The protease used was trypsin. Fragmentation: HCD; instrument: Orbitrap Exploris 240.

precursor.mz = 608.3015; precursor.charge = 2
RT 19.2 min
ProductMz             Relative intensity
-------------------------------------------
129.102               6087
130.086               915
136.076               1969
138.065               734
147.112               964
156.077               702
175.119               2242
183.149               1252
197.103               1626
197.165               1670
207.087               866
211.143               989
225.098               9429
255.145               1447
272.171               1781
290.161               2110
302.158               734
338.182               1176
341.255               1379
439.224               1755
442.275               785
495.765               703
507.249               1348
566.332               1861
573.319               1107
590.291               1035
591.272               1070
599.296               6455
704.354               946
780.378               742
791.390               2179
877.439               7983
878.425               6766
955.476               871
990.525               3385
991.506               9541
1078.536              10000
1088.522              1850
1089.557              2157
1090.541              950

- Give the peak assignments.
  175.119 y1+ +R, 272.171 y2+ +P, 442.275 y4+ +AV, 573.319 y5+ +M, 704.354 y6+ +M, 791.390 y7+ +S, 878.425 y8+ +S, 991.506 y9+ +L, 1078.536 y10+ +S, 225.098 b2+ +HS, 338.182 b3+ +L, 255.145 y2-NH3+, 207.087 b2-H2O+, 197.103 a2+, 599.296 precursor-H2O++

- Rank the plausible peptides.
  HSLSSMMAVPR
P(correct): 0.99

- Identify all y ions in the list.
  y1, y2, y4, y5, y6, y7, y8, y9 and y10.

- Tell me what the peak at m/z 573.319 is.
  The identity of the m/z 573.319 peak is y5+: the last 5 residues (MAVPR), charge 1+.

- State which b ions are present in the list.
  b2 and b3.

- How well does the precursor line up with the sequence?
  The theoretical m/z is 608.3023, which gives an error of -1.3 ppm.